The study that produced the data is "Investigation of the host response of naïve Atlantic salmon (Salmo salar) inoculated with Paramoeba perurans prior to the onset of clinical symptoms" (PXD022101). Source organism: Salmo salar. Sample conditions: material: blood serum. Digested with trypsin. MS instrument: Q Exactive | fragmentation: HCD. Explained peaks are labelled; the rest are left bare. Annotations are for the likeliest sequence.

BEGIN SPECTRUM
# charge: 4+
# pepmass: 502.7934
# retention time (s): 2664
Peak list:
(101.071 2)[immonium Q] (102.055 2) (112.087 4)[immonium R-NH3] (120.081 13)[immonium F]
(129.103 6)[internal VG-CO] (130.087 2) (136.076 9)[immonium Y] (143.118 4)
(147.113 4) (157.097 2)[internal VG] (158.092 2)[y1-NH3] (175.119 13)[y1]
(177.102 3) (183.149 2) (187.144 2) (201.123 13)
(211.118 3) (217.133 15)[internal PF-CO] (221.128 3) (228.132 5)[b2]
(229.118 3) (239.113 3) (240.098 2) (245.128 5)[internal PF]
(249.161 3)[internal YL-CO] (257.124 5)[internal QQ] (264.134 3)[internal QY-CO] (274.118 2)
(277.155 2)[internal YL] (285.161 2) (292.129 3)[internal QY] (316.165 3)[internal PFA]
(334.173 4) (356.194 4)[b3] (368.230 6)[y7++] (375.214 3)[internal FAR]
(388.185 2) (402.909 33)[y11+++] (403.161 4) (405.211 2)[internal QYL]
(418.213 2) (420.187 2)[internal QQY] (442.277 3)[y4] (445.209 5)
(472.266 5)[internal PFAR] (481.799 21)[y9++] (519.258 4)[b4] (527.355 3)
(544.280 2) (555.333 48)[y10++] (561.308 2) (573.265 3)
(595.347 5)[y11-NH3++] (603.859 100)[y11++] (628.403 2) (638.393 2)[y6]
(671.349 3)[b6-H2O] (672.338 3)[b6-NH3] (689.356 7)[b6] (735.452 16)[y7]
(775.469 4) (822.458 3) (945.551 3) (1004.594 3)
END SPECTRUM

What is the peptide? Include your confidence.
VQQYLGIPFARPPVGPLR (firm)

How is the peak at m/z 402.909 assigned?
You are looking at y11+++ at m/z 402.909, which corresponds to the last 11 residues (PFARPPVGPLR), charge 3+.

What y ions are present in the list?
y1, y4, y6, y7, y9, y10 and y11.

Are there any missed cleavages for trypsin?
Zero missed sites.